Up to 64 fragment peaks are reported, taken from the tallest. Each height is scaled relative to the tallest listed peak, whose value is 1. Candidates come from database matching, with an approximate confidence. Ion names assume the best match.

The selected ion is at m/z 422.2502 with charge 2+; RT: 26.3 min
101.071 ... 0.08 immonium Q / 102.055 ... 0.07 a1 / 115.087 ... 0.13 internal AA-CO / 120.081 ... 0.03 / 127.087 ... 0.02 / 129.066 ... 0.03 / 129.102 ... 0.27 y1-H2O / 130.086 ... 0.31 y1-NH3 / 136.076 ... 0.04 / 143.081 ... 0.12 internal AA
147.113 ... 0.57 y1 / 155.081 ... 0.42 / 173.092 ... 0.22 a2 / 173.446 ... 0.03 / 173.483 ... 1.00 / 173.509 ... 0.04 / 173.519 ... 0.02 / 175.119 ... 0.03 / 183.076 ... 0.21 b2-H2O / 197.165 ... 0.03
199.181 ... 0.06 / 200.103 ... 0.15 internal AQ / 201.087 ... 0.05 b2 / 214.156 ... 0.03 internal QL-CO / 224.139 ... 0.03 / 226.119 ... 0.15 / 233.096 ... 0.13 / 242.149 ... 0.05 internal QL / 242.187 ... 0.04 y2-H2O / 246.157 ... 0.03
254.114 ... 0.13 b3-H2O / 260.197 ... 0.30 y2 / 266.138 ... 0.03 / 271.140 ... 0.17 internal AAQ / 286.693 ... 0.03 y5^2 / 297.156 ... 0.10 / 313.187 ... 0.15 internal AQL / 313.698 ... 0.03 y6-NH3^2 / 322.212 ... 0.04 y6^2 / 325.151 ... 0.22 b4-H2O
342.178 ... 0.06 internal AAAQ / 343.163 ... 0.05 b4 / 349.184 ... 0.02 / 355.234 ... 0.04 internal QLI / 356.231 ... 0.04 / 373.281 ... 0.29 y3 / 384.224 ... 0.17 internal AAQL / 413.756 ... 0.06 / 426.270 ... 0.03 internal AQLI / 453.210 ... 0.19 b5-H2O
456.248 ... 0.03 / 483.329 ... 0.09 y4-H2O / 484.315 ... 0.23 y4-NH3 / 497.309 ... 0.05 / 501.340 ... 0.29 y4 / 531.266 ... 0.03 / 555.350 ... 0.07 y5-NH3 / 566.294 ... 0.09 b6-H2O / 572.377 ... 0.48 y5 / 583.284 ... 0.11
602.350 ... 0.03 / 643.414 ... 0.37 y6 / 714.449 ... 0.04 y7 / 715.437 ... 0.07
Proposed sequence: EAAAQLIK, probability 0.99
Formula: C37H66N10O12 | Calculated monoisotopic mass: 842.4862 Da | Mass error: -0.4 ppm | Explained intensity: 69% | Bonds covered: 7 of 7 | Order not fixed by the main ion series: none

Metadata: The sample was obtained from Sus scrofa. Recorded for this sample: material: vocal fold; treatment: native (not decellularized). Proteins were proteolysed with trypsin. Instrument = Orbitrap Fusion.